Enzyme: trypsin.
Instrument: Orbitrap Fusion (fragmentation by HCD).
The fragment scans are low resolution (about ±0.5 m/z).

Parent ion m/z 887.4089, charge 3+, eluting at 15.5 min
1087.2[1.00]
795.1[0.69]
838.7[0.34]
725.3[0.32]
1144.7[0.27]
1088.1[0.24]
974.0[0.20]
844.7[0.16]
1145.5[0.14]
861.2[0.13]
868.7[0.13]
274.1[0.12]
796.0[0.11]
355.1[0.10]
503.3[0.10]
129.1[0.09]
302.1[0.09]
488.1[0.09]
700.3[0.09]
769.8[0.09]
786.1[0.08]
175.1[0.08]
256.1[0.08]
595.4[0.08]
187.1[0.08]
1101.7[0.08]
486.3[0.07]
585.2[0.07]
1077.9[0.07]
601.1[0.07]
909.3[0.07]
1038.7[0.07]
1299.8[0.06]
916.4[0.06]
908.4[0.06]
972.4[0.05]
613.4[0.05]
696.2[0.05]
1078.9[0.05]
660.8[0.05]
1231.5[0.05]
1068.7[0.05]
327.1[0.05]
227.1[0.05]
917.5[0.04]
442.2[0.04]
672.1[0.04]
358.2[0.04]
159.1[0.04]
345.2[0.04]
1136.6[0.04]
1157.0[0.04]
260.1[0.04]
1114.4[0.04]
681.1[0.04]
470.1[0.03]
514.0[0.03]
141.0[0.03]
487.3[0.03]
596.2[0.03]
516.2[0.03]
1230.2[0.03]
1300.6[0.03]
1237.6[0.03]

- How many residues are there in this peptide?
  Peptide length = 25 residues.

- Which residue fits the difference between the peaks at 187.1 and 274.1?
  Difference 87.0, in line with serine (S) (residue mass 87.0).

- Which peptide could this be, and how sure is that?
  ADSVDPEMQVPENTASKGEGDAKER
Probability: 99%

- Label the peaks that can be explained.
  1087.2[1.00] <y20^2+>
795.1[0.69] <y15^2+>
838.7[0.34] <?>
725.3[0.32] <y20^3+>
1144.7[0.27] <y21^2+>
1088.1[0.24] <?>
974.0[0.20] <y18^2+>
844.7[0.16] <y16^2+>
1145.5[0.14] <?>
861.2[0.13] <y8>
868.7[0.13] <?>
274.1[0.12] <b3>
796.0[0.11] <?>
355.1[0.10] <b4-H2O>
503.3[0.10] <y4>
129.1[0.09] <?>
302.1[0.09] <?>
488.1[0.09] <b5>
700.3[0.09] <?>
769.8[0.09] <?>
786.1[0.08] <?>
175.1[0.08] <y1>
256.1[0.08] <b3-H2O>
595.4[0.08] <?>
187.1[0.08] <b2>
1101.7[0.08] <?>
486.3[0.07] <?>
585.2[0.07] <b6>
1077.9[0.07] <?>
601.1[0.07] <?>
909.3[0.07] <?>
1038.7[0.07] <y19^2+>
1299.8[0.06] <?>
916.4[0.06] <?>
908.4[0.06] <y17^2+>
972.4[0.05] <?>
613.4[0.05] <?>
696.2[0.05] <b7-H2O>
1078.9[0.05] <?>
660.8[0.05] <?>
1231.5[0.05] <?>
1068.7[0.05] <?>
327.1[0.05] <?>
227.1[0.05] <?>
917.5[0.04] <?>
442.2[0.04] <?>
672.1[0.04] <?>
358.2[0.04] <?>
159.1[0.04] <a2>
345.2[0.04] <a4>
1136.6[0.04] <?>
1157.0[0.04] <?>
260.1[0.04] <?>
1114.4[0.04] <?>
681.1[0.04] <?>
470.1[0.03] <b5-H2O>
514.0[0.03] <?>
141.0[0.03] <?>
487.3[0.03] <?>
596.2[0.03] <?>
516.2[0.03] <?>
1230.2[0.03] <?>
1300.6[0.03] <?>
1237.6[0.03] <y23^2+>

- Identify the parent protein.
  Nuclear receptor corepressor 1 (Ncor1, Q60974), residues 834 to 858.

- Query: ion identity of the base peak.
  m/z 1087.2, ion y20^2+, the last 20 residues (PEMQVPENTASKGEGDAKER), charge 2+.